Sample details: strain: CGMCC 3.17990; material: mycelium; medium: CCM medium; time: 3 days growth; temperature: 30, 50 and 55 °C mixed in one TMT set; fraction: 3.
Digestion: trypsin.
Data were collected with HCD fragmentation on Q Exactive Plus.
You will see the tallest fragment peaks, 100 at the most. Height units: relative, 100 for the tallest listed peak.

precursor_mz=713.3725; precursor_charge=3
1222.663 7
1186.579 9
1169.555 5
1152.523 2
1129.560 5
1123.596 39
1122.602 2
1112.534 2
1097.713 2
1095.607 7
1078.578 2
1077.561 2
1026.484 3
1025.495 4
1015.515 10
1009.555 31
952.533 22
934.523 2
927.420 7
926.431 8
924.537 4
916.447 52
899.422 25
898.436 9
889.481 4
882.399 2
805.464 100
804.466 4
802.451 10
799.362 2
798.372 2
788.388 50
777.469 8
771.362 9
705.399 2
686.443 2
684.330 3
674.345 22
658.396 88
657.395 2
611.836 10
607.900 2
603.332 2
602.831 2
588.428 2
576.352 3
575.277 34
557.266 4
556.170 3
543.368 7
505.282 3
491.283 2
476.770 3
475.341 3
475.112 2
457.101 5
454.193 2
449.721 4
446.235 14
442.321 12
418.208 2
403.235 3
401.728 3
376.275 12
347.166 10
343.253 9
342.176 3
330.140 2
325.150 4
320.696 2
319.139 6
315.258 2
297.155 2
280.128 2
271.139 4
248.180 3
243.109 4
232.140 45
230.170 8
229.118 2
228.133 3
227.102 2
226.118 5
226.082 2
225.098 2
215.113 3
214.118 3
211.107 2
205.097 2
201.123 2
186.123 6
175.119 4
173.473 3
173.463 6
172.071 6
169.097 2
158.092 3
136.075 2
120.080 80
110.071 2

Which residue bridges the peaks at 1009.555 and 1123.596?
The peaks are 114.041 apart, matching asparagine (N) with residue mass 114.043.

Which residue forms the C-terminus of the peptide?
R, that is, arginine.

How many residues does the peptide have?
17 residues in total.

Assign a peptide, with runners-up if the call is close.
[TMT6plex]-LVTDFFGNVQNVEVDGR 99%

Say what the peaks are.
120.08 -> imm F, 158.09 -> y1-NH3, 172.07 -> int. GN, 175.12 -> y1, 186.12 -> int. NV-CO, 201.12 -> int. VT, 205.10 -> int. FG, 211.11 -> int. VE-H2O, 214.12 -> int. NV, 215.11 -> y2-NH3, 228.13 -> int. VQ, 229.12 -> int. VE, 230.17 -> tag ion, 232.14 -> y2, 243.11 -> int. QN, 271.14 -> int. GNV, 315.26 -> a1, 319.14 -> int. FGN, 330.14 -> y3-NH3, 342.18 -> int. NVQ, 343.25 -> b1, 347.17 -> y3, 418.21 -> int. FGNV, 442.32 -> b2, 446.24 -> y4, 449.72 -> y8-H2O++, 543.37 -> b3, 557.27 -> y5-H2O, 575.28 -> y5, 658.40 -> b4, 674.35 -> y6, 771.36 -> y7-NH3, 777.47 -> a5, 788.39 -> y7, 798.37 -> y14++, 805.46 -> b5, 898.44 -> y16++, 899.42 -> y8-NH3, 916.45 -> y8, 924.54 -> a6, 934.52 -> b6-H2O, 952.53 -> b6, 1009.56 -> b7, 1015.52 -> y9, 1095.61 -> a8, 1112.53 -> y10-NH3, 1123.60 -> b8, 1129.56 -> y10, 1169.56 -> y11-NH3, 1186.58 -> y11, 1222.66 -> b9

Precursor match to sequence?
A theoretical m/z of 713.3742 puts the error at -2.3 ppm.

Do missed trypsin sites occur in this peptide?
No site was missed.